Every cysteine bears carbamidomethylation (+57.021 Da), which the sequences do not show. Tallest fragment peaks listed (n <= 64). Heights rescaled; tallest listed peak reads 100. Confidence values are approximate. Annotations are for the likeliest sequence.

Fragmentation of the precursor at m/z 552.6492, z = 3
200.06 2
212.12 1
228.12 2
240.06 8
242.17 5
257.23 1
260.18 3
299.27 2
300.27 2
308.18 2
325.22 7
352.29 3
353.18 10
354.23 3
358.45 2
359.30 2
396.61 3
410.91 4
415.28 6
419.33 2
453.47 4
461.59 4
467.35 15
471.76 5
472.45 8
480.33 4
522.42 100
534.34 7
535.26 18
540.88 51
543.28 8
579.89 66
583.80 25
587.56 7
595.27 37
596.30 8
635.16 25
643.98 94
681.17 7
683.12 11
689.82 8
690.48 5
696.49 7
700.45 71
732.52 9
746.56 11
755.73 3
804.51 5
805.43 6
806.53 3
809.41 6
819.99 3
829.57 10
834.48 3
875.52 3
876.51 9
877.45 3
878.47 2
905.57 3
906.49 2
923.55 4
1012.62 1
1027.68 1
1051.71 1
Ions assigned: 260.18 y2 +IK; 472.45 y4 +IV; 587.56 y5 +D; 829.57 y7 +NK; 415.28 y7^2+; 522.42 y9^2+ +TL; 579.89 y10^2+ +D; 643.98 y11^2+ +Q; 700.45 y12^2+ +I; 467.35 y12^3+; 535.26 b9^2+; 242.17 y2-H2O; 635.16 y11-H2O^2+; 240.06 b2-NH3; 352.29 b3-H2O; 353.18 b3-NH3; 480.33 b4-H2O; 595.27 b5-H2O; 809.41 b7-H2O; 583.80 b10-H2O^2+; 746.56 b13-H2O^2+; 354.23 b3-NH3 iso1
Proposed peptide: QQIQDTLNKDIVIK
Estimated confidence: very high
Elemental formula: C72H126N20O24
Calculated monoisotopic mass: 1654.9254 Da
Mass error: +0.2 ppm
Matched intensity: 71%
Backbone bonds with an ion: 8 of 13
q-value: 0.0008
Organism: Staphylococcus aureus
Order not fixed by the main ion series: T6-L7, N8-K9, I11-V12, I13-K14

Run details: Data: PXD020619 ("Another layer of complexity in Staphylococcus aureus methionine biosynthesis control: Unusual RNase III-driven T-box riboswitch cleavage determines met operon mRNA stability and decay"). Sample source (organism): Staphylococcus aureus subsp. aureus str. Newman. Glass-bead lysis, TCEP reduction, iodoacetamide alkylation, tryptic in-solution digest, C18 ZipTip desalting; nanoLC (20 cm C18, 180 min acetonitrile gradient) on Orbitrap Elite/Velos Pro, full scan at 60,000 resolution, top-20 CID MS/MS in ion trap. Experimental condition: strain: Newman; material: cells; medium: chemically defined medium without methionine; treatment: methionine addition after methionine deprivation; dose: 10 mM methionine. enzyme=trypsin. Fragments were measured at unit resolution, so match them within 0.5 m/z.